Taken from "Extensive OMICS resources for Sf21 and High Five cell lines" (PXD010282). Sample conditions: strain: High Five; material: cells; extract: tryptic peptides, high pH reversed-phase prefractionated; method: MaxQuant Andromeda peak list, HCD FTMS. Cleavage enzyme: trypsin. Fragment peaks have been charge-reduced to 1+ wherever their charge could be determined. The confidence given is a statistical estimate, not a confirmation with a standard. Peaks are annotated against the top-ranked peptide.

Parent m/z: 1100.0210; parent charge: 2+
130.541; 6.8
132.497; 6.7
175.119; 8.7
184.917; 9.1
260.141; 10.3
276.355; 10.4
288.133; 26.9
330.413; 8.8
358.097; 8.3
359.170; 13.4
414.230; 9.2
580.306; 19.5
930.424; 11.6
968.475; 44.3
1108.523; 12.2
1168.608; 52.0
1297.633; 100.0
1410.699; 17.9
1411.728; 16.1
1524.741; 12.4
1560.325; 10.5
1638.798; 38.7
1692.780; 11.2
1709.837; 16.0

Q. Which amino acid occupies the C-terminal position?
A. Arginine (R).

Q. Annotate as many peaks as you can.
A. 175.119 y(1), 260.141 a(2), 288.133 b(2), 359.170 b(3), 580.306 y(4), 968.475 y(8), 1297.633 y(11), 1410.699 y(12), 1524.741 y(13), 1638.798 y(14), 1692.780 y(15)-NH3, 1709.837 y(15)

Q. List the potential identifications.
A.
#1 TWAMANNIETVSSVDEIYR (near certain)

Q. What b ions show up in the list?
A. b2 and b3.

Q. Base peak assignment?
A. The annotation at m/z 1297.633 is y(11), which stands for the last 11 residues (ETVSSVDEIYR), charge 1+.

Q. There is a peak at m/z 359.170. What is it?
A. m/z 359.170 corresponds to b(3), i.e. the first 3 residues (TWA), charge 1+.